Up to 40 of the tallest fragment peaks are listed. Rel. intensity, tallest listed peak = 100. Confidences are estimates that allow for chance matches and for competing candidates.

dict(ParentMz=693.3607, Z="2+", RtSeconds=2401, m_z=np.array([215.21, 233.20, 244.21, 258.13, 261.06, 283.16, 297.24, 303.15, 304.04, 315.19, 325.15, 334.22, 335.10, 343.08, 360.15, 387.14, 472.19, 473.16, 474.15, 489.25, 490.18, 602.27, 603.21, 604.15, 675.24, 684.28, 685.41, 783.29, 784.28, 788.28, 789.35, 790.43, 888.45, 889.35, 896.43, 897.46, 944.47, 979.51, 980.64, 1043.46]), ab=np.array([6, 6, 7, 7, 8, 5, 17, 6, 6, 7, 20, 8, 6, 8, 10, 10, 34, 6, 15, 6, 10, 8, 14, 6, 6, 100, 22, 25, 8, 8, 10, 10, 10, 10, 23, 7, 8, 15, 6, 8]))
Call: EGGVM[+15.9949]IVPLSPDR
Match confidence: confident
PTMs: oxidation on M5; Molecular formula: C59H100N16O20S; Theoretical neutral mass: 1384.7021 Da; Explained intensity: 41%; Bonds covered: 6 of 12; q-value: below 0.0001; Measured neutral mass: 1384.707 Da; Residues the ladder does not order: E1-G3, V7-L9, P11-R13
Fragment matches:
ion	m/z
b5-H2O	472.19
y7	783.29
y8	896.43
b4-H2O	325.15
y4	474.15
b6	603.21
b5	490.18
y3	387.14
y7 isotope	784.28
b4	343.08
y9	1043.46
b3	244.21
a4	315.19
y8 isotope	897.46
b5-H2O isotope	473.16
b6 isotope	604.15

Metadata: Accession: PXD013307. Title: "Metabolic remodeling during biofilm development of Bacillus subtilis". The biological source of the sample is Bacillus subtilis subsp. subtilis NCIB 3610 = ATCC 6051 = DSM 10. Conditions of this sample: strain: NCIB 3610; material: pellicle biofilm cells; time: 28 h. Protein digestion was performed with trypsin. The experiment used HCD for fragmentation. Fragment m/z values are accurate only to about 0.5.